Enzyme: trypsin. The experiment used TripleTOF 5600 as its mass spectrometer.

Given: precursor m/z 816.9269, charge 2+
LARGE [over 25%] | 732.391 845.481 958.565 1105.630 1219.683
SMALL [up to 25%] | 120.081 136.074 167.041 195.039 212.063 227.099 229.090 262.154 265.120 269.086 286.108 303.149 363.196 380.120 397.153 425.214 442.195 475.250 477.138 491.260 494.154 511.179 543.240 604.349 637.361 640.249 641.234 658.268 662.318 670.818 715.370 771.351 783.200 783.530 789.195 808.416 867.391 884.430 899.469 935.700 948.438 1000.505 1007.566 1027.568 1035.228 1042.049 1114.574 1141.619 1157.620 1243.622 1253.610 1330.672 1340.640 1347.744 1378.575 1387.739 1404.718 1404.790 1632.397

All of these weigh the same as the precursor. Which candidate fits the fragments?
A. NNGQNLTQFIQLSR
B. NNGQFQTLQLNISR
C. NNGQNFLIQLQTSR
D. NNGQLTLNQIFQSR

Answer C: NNGQNFLIQLQTSR.

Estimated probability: 0.99
Peak assignments:
- 262.15: y_2+
- 363.20: y_3+
- 491.26: y_4+
- 604.35: y_5+
- 732.39: y_6+
- 845.48: y_7+
- 958.57: y_8+
- 1105.63: y_9+
- 1219.68: y_10+
- 1347.74: y_11+
- 229.09: b_2+
- 715.37: y_6-NH3+
- 1387.74: y_12-NH3+
- 212.06: b_2-NH3+
- 269.09: b_3-NH3+
- 397.15: b_4-NH3+
- 511.18: b_5-NH3+
- 658.27: b_6-NH3+
- 771.35: b_7-NH3+
- 884.43: b_8-NH3+
- 1253.61: b_11-NH3+
- 808.42: precursor-NH3++
- 120.08: imm F